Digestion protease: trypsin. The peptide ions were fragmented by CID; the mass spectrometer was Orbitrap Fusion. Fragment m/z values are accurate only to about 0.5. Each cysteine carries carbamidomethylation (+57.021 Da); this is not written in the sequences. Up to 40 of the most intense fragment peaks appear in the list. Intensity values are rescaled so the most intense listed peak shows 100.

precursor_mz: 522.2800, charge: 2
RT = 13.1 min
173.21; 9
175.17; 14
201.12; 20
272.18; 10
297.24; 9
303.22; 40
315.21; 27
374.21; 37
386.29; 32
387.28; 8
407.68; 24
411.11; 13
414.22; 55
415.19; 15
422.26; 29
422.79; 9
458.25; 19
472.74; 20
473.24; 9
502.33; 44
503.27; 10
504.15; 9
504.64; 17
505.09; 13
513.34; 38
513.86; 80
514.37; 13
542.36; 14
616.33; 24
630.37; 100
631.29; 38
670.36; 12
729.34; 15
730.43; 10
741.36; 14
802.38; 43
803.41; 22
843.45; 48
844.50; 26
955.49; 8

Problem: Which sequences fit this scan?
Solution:
- VTNVQQAGAR: firm

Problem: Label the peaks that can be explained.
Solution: 173.21 [a_2], 175.17 [y_1], 201.12 [b_2], 297.24 [b_3-H2O], 303.22 [y_3], 315.21 [b_3], 374.21 [y_4], 386.29 [a_4], 414.22 [b_4], 415.19 [b_4 13C], 422.26 [y_8 2+], 472.74 [y_9 2+], 502.33 [y_5], 503.27 [y_5 13C], 513.34 [precursor-H2O 2+], 542.36 [b_5], 630.37 [y_6], 631.29 [y_6 13C], 670.36 [b_6], 729.34 [y_7], 741.36 [b_7], 843.45 [y_8], 844.50 [y_8 13C]

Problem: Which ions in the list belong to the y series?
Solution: y1, y3, y4, y5, y6, y7, y8 and y9.

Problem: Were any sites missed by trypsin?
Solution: No site was missed.